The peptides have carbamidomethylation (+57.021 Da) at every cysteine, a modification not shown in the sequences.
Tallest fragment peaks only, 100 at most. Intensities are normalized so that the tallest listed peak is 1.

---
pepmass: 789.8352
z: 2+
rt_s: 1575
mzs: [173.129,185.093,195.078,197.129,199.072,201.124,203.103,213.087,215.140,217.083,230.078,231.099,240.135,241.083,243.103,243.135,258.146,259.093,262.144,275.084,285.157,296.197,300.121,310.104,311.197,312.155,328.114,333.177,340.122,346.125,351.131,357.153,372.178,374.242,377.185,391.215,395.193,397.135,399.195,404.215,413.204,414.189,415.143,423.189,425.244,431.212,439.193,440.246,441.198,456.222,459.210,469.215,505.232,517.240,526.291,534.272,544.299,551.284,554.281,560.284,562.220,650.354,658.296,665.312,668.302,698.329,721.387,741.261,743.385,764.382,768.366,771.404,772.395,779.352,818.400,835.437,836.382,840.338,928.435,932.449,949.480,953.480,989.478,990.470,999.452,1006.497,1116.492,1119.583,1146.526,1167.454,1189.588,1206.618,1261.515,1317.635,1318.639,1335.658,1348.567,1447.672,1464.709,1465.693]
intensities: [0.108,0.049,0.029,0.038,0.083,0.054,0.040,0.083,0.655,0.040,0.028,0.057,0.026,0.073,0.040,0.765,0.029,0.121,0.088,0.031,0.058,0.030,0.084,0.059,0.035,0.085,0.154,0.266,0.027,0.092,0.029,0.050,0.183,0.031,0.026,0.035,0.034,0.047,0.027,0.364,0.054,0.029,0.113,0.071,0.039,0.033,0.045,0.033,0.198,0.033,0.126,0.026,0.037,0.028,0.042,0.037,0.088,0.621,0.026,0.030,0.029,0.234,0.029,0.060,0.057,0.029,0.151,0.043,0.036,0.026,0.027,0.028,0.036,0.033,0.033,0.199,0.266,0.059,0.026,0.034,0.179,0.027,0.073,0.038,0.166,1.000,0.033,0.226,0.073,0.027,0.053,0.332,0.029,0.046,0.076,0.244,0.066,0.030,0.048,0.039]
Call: ETSDFYGNMCNLK, probability 90%
Chemical formula: C66H99N17O24S2
Calculated mass: 1577.6490 Da
Share of listed intensity explained: 12%
Backbone bonds with an ion: 9 of 12
Fragment assignments: {"y3 +NLK": 374.242, "y4 +C": 534.272, "y5 +M": 665.312, "y6 +N": 779.352, "y7 +G": 836.382, "y8 +Y": 999.452, "y9 +F": 1146.526, "y10 +D": 1261.515, "y11 +S": 1348.567, "b2 +ET": 231.099, "y4-NH3": 517.240, "b2-H2O": 213.087, "b3-H2O": 300.121, "b4-H2O": 415.143, "b5-H2O": 562.220, "a2": 203.103}
Likely interfering peptide: IEESLGNNAVFAGEK/2 at m/z 789.40, with b2 243.135, y3 333.177, b3 372.178, y4 404.215, b4 459.210, y5 551.284, y6 650.354, y7 721.387, y8 835.437, b9 928.435, y9 949.480, y10 1006.497, y11 1119.583, y12 1206.618, y13 1335.658, y14 1464.709

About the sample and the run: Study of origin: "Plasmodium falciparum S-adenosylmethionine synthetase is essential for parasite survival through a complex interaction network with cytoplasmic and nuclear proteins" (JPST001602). Recorded for this sample: organism: Plasmodium falciparum; strain: NF54; extract: streptavidin pull-down of biotinylated proteins; method: nanoLC-MS/MS Orbitrap Exploris 480 DDA positive mode. Enzymatic digestion was performed using trypsin. The technique used to fragment the peptides was HCD.